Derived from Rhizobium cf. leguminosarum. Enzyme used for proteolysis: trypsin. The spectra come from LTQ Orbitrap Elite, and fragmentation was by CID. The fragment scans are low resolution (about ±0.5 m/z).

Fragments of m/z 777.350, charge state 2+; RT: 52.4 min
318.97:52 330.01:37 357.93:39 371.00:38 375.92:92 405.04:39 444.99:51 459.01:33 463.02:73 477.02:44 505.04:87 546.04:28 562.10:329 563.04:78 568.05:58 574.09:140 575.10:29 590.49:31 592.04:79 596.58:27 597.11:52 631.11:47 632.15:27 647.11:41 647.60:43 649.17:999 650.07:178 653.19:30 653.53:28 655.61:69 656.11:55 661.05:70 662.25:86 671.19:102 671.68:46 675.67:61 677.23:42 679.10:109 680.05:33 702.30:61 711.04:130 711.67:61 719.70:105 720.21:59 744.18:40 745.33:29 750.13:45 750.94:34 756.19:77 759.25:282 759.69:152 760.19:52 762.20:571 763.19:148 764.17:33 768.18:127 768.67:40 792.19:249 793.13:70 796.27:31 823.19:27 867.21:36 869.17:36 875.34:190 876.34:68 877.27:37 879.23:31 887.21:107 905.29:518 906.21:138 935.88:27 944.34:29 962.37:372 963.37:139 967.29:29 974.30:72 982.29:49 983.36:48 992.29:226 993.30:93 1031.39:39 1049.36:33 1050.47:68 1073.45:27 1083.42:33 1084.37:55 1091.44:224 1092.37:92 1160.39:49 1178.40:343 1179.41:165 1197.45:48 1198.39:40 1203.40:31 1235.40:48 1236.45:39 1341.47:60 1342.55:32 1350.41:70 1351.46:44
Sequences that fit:
- DPYSESLISGGEDGK 0.99
Share of listed intensity explained: 74%; Bonds covered: 12 of 14; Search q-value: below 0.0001; Order not fixed by the main ion series: G11-E12, G14-K15
Peak assignments: 649.17 is y(7); 762.20 is y(8); 905.29 is b(8); 962.37 is y(10); 1178.40 is y(12); 562.10 is y(6); 792.19 is b(7); 992.29 is b(9); 1091.44 is y(11); 875.34 is y(9); 650.07 is y(7) M+1; 1179.41 is y(12) M+1; 763.19 is y(8) M+1; 574.09 is b(5)-H2O; 963.37 is y(10) M+1; 906.21 is b(8) M+1; 768.18 is p-H2O(2+); 679.10 is b(6); 887.21 is b(8)-H2O; 719.70 is y(14)(2+); 671.19 is y(13)(2+); 993.30 is b(9) M+1; 375.92 is b(3); 1092.37 is y(11) M+1; 505.04 is y(5); 662.25 is y(13)-H2O(2+); 592.04 is b(5); 563.04 is y(6) M+1; 463.02 is b(4); 974.30 is b(9)-H2O; 661.05 is b(6)-H2O; 793.13 is b(7) M+1; 1350.41 is b(13); 876.34 is y(9) M+1; 1341.47 is y(13); 318.97 is y(3); 444.99 is b(4)-H2O; 1160.39 is y(12)-H2O; 1235.40 is b(12); 631.11 is y(7)-H2O; 1351.46 is b(13) M+1; 744.18 is y(8)-H2O; 357.93 is b(3)-H2O; 1031.39 is b(10)-H2O; 1236.45 is b(12) M+1; 1049.36 is b(10); 680.05 is b(6) M+1; 1342.55 is y(13) M+1; 944.34 is y(10)-H2O; 1073.45 is y(11)-H2O